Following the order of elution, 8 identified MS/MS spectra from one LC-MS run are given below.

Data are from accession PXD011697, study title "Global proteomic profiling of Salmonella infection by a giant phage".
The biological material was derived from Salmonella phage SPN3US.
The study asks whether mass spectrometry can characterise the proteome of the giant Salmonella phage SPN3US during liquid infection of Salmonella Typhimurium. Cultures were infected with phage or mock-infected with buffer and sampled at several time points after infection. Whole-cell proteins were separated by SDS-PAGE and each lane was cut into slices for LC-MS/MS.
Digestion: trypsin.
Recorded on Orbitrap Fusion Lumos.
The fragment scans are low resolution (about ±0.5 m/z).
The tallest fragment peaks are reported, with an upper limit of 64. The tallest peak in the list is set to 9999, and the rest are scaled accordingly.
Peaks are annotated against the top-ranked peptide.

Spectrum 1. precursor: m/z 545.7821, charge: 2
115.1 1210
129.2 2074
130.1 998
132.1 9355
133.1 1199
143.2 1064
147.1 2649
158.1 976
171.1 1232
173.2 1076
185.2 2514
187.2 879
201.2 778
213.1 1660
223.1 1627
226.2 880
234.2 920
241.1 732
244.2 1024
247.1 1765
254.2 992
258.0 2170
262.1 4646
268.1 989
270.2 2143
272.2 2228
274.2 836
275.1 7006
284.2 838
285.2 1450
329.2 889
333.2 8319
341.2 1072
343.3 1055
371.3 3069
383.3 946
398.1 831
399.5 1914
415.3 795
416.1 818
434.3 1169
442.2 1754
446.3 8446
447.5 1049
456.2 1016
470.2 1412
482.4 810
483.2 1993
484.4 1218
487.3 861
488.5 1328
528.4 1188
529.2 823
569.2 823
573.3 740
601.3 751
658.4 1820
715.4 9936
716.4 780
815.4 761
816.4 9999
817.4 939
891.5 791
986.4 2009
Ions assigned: [(147.1, "y1"), (262.1, "y2"), (333.2, "y3"), (446.3, "y4"), (658.4, "y6"), (715.4, "y7"), (816.4, "y8"), (275.1, "b2"), (244.2, "y2-H2O"), (258.0, "b2-NH3"), (415.3, "b4-H2O"), (416.1, "b4-NH3"), (247.1, "a2"), (447.5, "y4 isotope"), (716.4, "y7 isotope"), (817.4, "y8 isotope")]
Best candidate: NC[+57.0215]TGLVIADK
Certainty: very strong
Calculated monoisotopic mass: 1089.5488 Da | Mass error: +0.7 ppm | Intensity explained: 48% | Source protein: Uncharacterized protein (SPN3US_0180, G5DES3) | Taxon: Salmonella phage | Measured neutral mass: 1089.550 Da

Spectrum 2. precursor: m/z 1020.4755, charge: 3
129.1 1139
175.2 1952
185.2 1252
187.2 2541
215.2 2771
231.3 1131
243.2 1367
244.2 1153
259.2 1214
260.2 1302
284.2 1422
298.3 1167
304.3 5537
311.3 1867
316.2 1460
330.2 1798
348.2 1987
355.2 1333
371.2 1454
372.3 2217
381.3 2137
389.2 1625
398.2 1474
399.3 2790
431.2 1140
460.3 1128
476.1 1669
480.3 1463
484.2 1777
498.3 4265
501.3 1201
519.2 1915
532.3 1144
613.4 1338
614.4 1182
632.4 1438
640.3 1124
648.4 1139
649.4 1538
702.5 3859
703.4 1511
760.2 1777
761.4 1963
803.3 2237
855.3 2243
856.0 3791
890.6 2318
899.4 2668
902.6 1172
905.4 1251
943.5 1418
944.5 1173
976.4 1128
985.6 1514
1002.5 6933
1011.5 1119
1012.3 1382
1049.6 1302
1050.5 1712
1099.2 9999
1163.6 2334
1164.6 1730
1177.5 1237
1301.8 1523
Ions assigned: [(175.2, "y1"), (304.3, "y2"), (476.1, "y4"), (702.5, "y6"), (803.3, "y7"), (902.6, "y8"), (1049.6, "y9"), (1177.5, "y10"), (1050.5, "y18²⁺"), (1099.2, "y19²⁺"), (215.2, "b2"), (316.2, "b3"), (298.3, "b3-H2O"), (399.3, "b4-H2O"), (498.3, "b5-H2O"), (187.2, "a2"), (389.2, "a4"), (703.4, "y6 isotope")]
Best candidate: TLTTVM[+15.9949]TVPPSTDYEDDKFVTPEGDER
Certainty: strong
Calculated monoisotopic mass: 3058.3965 Da | Mass error: +2.7 ppm | Intensity explained: 38% | Source protein: Putative DNA-directed RNA polymerase beta subunit 5 (SPN3US_0241, G5DEY4) | Taxon: Salmonella phage | Measured neutral mass: 3058.405 Da

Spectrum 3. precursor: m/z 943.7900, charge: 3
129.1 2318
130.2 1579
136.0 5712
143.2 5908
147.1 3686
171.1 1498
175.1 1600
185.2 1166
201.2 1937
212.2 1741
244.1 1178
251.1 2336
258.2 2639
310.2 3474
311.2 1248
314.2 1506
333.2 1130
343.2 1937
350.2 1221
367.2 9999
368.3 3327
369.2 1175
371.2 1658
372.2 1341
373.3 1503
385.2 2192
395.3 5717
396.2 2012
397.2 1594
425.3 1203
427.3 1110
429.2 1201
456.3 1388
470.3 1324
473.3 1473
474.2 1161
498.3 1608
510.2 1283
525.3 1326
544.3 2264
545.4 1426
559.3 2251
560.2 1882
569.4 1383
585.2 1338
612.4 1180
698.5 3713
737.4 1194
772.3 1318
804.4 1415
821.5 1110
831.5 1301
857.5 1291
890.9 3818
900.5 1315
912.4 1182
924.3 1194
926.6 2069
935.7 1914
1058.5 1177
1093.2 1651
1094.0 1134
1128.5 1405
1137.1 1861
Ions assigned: [(147.1, "y1"), (310.2, "y2"), (473.3, "y3"), (544.3, "y4"), (900.5, "y7"), (1093.2, "y18²⁺"), (395.3, "b4"), (1094.0, "b19²⁺"), (129.1, "y1-H2O"), (456.3, "y3-NH3"), (367.2, "a4"), (136.0, "Imm-Y"), (396.2, "b4 isotope")]
Best candidate: [-17.0265]-QIGIYSPNGQQYTPQDREQVAYYK
Certainty: strong
Calculated monoisotopic mass: 2828.3406 Da | Mass error: +2.7 ppm | Intensity explained: 33% | Measured neutral mass: 2828.348 Da

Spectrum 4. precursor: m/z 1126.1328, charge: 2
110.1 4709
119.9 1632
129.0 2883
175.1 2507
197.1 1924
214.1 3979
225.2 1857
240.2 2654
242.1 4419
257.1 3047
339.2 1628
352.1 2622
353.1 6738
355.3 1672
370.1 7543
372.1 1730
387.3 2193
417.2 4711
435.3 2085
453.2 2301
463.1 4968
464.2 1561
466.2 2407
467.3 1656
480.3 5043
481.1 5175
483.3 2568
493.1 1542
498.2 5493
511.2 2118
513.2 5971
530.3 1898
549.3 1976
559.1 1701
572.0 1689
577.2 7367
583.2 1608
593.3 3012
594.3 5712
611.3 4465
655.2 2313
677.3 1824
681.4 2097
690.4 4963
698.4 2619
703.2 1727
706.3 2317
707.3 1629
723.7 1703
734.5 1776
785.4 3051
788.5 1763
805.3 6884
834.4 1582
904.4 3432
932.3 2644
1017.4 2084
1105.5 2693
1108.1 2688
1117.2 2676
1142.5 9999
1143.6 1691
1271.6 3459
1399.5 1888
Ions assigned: [(175.1, "y1"), (513.2, "y4"), (698.4, "y6"), (785.4, "y7"), (1142.5, "y10"), (572.0, "y10²⁺"), (1271.6, "y11"), (242.1, "b2"), (370.1, "b3"), (498.2, "b4"), (611.3, "b5"), (681.4, "y6-NH3"), (225.2, "b2-NH3"), (352.1, "b3-H2O"), (353.1, "b3-NH3"), (480.3, "b4-H2O"), (481.1, "b4-NH3"), (593.3, "b5-H2O"), (594.3, "b5-NH3"), (706.3, "b6-H2O"), (834.4, "b7-H2O"), (214.1, "a2"), (583.2, "a5"), (1117.2, "prec-H2O²⁺"), (119.9, "Imm-F"), (1143.6, "y10 isotope")]
Best candidate: QIQQLLQQEPLFSGKPQLR
Certainty: very strong
Calculated monoisotopic mass: 2250.2485 Da | Mass error: +1.2 ppm | Intensity explained: 49% | Measured neutral mass: 2250.251 Da

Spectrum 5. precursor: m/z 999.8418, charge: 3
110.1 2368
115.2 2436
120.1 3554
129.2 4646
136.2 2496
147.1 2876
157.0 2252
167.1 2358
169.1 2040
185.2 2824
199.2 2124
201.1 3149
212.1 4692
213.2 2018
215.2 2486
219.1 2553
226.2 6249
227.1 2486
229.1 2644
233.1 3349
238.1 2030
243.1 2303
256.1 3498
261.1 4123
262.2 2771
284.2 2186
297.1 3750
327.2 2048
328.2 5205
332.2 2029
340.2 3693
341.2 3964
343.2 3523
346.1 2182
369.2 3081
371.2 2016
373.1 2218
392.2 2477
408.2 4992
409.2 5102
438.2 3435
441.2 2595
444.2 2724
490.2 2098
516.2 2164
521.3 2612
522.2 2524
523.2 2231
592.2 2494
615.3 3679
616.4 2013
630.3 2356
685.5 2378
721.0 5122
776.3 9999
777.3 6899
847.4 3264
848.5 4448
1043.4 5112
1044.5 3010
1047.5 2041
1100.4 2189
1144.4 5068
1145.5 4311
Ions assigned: [(147.1, "y1"), (261.1, "y2"), (408.2, "y3"), (521.3, "y4"), (592.2, "y5"), (340.2, "y6²⁺"), (776.3, "y7"), (847.4, "y8"), (1047.5, "y10"), (233.1, "b2"), (346.1, "b3"), (615.3, "b5"), (1043.4, "b9"), (1144.4, "b10"), (685.5, "b12²⁺"), (721.0, "b13²⁺"), (243.1, "y2-H2O"), (441.2, "b4-H2O"), (120.1, "Imm-F"), (1044.5, "b9 isotope"), (1145.5, "b10 isotope")]
Best candidate: MTLLRPESDTPQAM[+15.9949]LSYSLAPSALFNK
Certainty: very strong
Calculated monoisotopic mass: 2996.4987 Da | Mass error: +1.6 ppm | Intensity explained: 38% | Source protein: Uncharacterized protein (SPN3US_0099, G5DEJ2) | Taxon: Salmonella phage | Measured neutral mass: 2996.504 Da

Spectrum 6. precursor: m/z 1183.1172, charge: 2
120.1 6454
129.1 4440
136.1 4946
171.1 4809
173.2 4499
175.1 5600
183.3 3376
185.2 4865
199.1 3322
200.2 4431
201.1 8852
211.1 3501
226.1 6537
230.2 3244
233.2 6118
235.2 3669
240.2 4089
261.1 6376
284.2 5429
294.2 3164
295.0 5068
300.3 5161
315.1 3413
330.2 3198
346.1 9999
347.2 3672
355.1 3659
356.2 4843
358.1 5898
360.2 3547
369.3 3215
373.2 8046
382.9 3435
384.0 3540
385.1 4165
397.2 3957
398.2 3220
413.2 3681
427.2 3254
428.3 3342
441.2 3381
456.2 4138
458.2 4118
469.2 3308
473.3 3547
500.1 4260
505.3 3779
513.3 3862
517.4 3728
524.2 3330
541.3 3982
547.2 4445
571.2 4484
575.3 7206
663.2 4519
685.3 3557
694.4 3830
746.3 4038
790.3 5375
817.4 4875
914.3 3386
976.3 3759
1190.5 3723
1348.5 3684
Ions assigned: [(175.1, "y1"), (373.2, "y3"), (1190.5, "y10"), (201.1, "b2"), (300.3, "b3"), (428.3, "b5"), (790.3, "b8"), (173.2, "a2"), (120.1, "Imm-F"), (136.1, "Imm-Y")]
Best candidate: TVVAGQSFGGLSALYAGLNWPTR
Certainty: strong
Calculated monoisotopic mass: 2364.2226 Da | Mass error: -1.2 ppm | Intensity explained: 20% | Measured neutral mass: 2364.220 Da

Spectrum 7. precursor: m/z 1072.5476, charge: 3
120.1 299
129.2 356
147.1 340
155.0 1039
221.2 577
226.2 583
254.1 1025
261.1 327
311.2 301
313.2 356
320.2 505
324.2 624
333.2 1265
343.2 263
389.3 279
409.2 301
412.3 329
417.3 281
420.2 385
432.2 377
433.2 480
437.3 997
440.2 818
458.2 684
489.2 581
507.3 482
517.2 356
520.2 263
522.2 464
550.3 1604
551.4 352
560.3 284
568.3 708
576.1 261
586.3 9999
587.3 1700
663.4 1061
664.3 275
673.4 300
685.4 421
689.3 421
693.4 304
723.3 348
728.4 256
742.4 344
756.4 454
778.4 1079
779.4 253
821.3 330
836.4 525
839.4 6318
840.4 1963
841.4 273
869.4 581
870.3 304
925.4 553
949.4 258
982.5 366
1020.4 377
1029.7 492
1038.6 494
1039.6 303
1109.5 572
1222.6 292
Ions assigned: [(147.1, "y1"), (333.2, "y3"), (432.2, "y4"), (489.2, "y5"), (586.3, "y6"), (685.4, "y7"), (343.2, "y7²⁺"), (742.4, "y8"), (839.4, "y9"), (420.2, "y9²⁺"), (221.2, "b2"), (320.2, "b3"), (417.3, "b4"), (756.4, "b7"), (869.4, "b8"), (982.5, "b9"), (568.3, "y6-H2O"), (389.3, "a4"), (728.4, "a7"), (120.1, "Imm-F"), (587.3, "y6 isotope"), (840.4, "y9 isotope"), (870.3, "b8 isotope")]
Best candidate: YGVPPELIIDFLALM[+15.9949]GDSSDNIPGVPGVGEK
Certainty: strong
Calculated monoisotopic mass: 3214.6108 Da | Mass error: +3.2 ppm | Intensity explained: 58% | Measured neutral mass: 3214.621 Da

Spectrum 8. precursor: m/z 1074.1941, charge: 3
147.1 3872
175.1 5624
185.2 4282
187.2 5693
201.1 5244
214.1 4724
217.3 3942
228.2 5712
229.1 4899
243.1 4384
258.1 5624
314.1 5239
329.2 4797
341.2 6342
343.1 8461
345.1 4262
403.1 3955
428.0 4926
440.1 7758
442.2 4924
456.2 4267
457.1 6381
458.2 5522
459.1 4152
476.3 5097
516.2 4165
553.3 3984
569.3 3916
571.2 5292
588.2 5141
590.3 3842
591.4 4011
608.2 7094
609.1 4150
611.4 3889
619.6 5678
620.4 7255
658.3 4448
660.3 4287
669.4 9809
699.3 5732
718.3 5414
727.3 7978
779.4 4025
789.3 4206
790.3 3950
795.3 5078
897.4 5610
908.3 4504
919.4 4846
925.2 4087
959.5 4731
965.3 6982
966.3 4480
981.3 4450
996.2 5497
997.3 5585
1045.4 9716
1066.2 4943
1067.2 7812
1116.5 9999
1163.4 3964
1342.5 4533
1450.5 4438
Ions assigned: [(147.1, "y1"), (591.4, "y5"), (779.4, "y7"), (908.3, "y8"), (965.3, "y9"), (1066.2, "y10"), (214.1, "b3"), (608.2, "b7"), (925.2, "b10"), (669.4, "b14²⁺"), (966.3, "y9 isotope")]
Best candidate: AAAGSHIM[+15.9949]LGAQNVDLNLSGAFTGETSAEMLK
Certainty: strong
Calculated monoisotopic mass: 3219.5540 Da | Mass error: +2.0 ppm | Intensity explained: 17% | Measured neutral mass: 3219.560 Da